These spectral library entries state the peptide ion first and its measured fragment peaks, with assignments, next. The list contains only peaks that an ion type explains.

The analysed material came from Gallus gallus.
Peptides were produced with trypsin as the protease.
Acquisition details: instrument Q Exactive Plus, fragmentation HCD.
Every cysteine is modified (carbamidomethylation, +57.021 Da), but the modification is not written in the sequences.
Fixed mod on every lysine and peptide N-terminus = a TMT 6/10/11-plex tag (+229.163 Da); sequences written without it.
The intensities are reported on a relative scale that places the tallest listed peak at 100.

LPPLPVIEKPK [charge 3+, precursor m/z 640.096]
195.11 7% = internal PP
197.13 6% = internal PV
230.17 89% = tag ion
308.20 16% = internal PPL
315.26 43% = a1
343.25 73% = b1
376.28 13% = y1
415.80 7% = y3^2
471.31 6% = y4-H2O^2
473.33 47% = y2
480.32 11% = y4^2
526.01 29% = y10^3
536.86 12% = y5^2
634.42 8% = precursor-NH3^3
634.92 49% = y7^2
650.44 13% = b4
691.46 11% = y8^2
723.48 9% = b9^2
739.99 20% = y9^2
788.51 100% = y10^2
796.51 7% = internal PVIEK
830.58 7% = y3
959.62 9% = y4
1072.71 6% = y5
1268.83 18% = y7
Confidence: 99%

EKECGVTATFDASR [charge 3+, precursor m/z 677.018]
120.08 11% = imm. F
158.09 17% = y1-NH3
175.12 46% = y1
230.17 40% = tag ion
245.12 12% = y2-NH3
333.19 100% = y3
359.21 12% = b1
423.26 23% = b3^2
503.27 21% = b4^2
531.79 36% = b5^2
581.32 37% = b6^2
622.84 14% = b7-H2O^2
631.84 36% = b7^2
658.36 10% = b8-H2O^2
667.36 33% = b8^2
671.01 30% = precursor-H2O^3
696.33 12% = y6
708.88 14% = b9-H2O^2
717.88 24% = b9^2
767.37 14% = y7
835.92 14% = y13^2
848.93 78% = b11^2
868.41 28% = y8
1024.51 12% = y10
1184.53 10% = y11
Confidence: 99%

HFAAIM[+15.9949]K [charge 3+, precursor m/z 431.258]
110.07 16% = imm. H
120.08 95% = imm. F
230.17 46% = tag ion
257.65 62% = b2^2
293.17 50% = b3^2
328.69 15% = b4^2
339.23 7% = a1
367.23 93% = b1
376.28 45% = y1
459.31 100% = y2-CH4SO
486.30 7% = a2
514.30 37% = b2
523.31 37% = y2
557.34 5% = a3
572.40 24% = y3-CH4SO
585.33 53% = b3
656.37 50% = b4
Confidence: 99%

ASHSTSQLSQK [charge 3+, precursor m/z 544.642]
101.07 17% = imm. Q
110.07 15% = imm. H
216.10 10% = internal SQ
230.17 35% = tag ion
263.15 51% = b3^2
297.66 26% = b4-H2O^2
306.67 33% = b4^2
348.19 33% = b5-H2O^2
357.19 16% = b5^2
376.28 45% = y1
388.24 19% = b2
391.70 25% = b6-H2O^2
400.71 14% = b6^2
455.73 42% = b7-H2O^2
464.74 21% = b7^2
487.31 11% = y2-NH3
497.31 12% = a3
504.33 30% = y2
507.29 8% = b3-H2O
525.30 31% = b3
591.37 100% = y3
612.33 14% = b4
704.45 36% = y4
713.38 9% = b5
782.40 9% = b6-H2O
800.41 8% = b6
815.48 10% = y5-NH3
919.53 11% = y6
Confidence: 99%

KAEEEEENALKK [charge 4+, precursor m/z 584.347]
230.17 100% = tag ion
294.22 20% = b1^2
329.74 16% = b2^2
367.27 20% = y2^2
376.28 67% = y1
394.26 62% = b3^2
423.81 29% = y3^2
458.78 48% = b4^2
459.33 21% = y4^2
516.35 40% = y5^2
523.30 62% = b5^2
579.84 60% = precursor-H2O^4
580.09 51% = precursor-NH3^4
580.87 27% = y6^2
587.82 54% = b6^2
645.39 33% = y7^2
652.34 62% = b7^2
653.70 20% = b11^3
709.36 53% = b8^2
709.92 35% = y8^2
744.88 53% = b9^2
774.43 27% = y9^2
801.42 16% = b10^2
Confidence: 99%

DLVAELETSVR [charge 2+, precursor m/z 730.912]
102.05 10% = imm. E
158.09 10% = y1-NH3
175.12 41% = y1
230.17 100% = tag ion
344.19 8% = y3-NH3
345.19 46% = b1
430.29 16% = a2
458.28 22% = b2
462.26 25% = y4
557.35 26% = b3
628.38 17% = b4
704.39 20% = y6
721.90 18% = precursor-H2O^2
757.42 51% = b5
870.51 23% = b6
904.47 27% = y8
999.55 20% = b7
1003.53 21% = y9
1100.59 8% = b8
1116.63 29% = y10
Confidence: 99%